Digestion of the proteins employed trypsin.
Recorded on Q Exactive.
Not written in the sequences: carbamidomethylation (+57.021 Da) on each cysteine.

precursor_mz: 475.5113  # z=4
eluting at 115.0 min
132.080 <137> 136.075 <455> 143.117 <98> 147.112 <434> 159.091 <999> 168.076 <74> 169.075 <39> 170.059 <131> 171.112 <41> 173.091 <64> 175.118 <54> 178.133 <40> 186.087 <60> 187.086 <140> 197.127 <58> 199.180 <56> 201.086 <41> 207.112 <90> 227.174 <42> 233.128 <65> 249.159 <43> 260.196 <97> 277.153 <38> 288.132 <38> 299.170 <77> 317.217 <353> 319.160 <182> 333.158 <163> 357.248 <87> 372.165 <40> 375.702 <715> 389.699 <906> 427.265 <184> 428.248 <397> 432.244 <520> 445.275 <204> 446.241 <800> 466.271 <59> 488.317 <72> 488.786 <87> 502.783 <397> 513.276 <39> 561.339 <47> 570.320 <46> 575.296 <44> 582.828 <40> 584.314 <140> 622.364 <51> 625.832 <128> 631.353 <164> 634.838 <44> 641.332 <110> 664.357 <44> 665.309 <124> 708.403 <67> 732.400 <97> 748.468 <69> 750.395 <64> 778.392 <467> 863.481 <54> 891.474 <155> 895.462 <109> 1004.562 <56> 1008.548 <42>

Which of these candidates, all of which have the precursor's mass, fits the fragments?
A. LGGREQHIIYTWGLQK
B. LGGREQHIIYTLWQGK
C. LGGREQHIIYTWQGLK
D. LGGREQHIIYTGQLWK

It is C, LGGREQHIIYTWQGLK. Matched b and y ion counts: 17 for A, 16 for B, 19 for C and 16 for D.

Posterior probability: 99%
Peak labels: 159.091 immonium W, 389.699 b7(2+), 446.241 b8(2+), 778.392 b7, 136.075 immonium Y, 147.112 y1, 502.783 b9(2+), 428.248 y4-NH3, 317.217 y3, 445.275 y4, 427.265 y4-H2O, 631.353 y5, 891.474 b8, 584.314 b10(2+), 625.832 b11-H2O(2+), 641.332 b6, 895.462 y7, 143.117 a2, 732.400 y6, 260.196 y2, 299.170 QGL internal, 750.395 a7, 186.087 QG internal, 199.180 II-CO internal, 1004.562 b9, 863.481 a8, 634.838 b11(2+), 249.159 IY-CO internal, 227.174 II internal, 1008.548 y8, 171.112 b2, 372.165 WQG internal, 513.276 b5, 277.153 IY internal, 288.132 TW internal